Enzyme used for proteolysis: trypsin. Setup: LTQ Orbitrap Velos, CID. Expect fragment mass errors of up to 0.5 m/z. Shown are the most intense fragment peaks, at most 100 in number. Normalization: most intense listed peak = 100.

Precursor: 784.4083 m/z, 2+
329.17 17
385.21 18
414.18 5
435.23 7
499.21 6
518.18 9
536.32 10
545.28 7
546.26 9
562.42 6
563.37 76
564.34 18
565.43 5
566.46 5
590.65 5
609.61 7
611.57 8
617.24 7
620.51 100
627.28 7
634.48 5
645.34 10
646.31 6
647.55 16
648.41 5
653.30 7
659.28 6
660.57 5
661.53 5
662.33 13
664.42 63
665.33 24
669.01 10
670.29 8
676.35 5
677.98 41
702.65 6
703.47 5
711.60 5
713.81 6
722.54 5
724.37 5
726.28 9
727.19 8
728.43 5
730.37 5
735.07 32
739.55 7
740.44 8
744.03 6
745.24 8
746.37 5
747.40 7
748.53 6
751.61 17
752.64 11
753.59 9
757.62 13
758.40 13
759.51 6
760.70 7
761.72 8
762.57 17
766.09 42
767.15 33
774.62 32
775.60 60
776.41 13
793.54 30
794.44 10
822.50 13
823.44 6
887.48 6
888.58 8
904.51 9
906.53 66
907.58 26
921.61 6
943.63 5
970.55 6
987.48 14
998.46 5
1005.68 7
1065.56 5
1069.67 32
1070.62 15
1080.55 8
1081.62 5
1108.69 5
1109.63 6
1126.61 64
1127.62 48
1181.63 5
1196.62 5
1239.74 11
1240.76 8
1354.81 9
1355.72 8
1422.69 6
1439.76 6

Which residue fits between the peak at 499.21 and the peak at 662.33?
The spacing comes out at 163.12. That corresponds to tyrosine (Y), residue mass 163.06.

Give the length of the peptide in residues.
Peptide length = 13 residues.

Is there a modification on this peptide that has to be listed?
None to report.

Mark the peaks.
563.37	y4
664.42	y5 +T
793.54	y6 +E
906.53	y7 +L
1069.67	y8 +Y
1126.61	y9 +G
1239.74	y10 +L
620.51	y10(2+)
1354.81	y11 +D
677.98	y11(2+)
735.07	y12(2+) +N
329.17	b3 +VND
499.21	b5 +LG
662.33	b6 +Y
904.51	b8 +LE
545.28	y4-H2O
546.26	y4-NH3
888.58	y7-H2O
1108.69	y9-H2O
1109.63	y9-NH3
669.01	y11-H2O(2+)
645.34	b6-NH3
887.48	b8-NH3
987.48	b9-H2O
414.18	a4
747.40	a7
775.60	prec-H2O(2+)
564.34	y4 isotope
665.33	y5 isotope
794.44	y6 isotope
907.58	y7 isotope
1070.62	y8 isotope
1127.62	y9 isotope
1240.76	y10 isotope
1355.72	y11 isotope

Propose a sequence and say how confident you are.
1) VNDLGYLETPYRK, 99%

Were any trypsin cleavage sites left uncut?
The count is 1, after R12.

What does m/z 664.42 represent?
m/z 664.42 is identified as y5, representing the last 5 residues (TPYRK), charge 1+.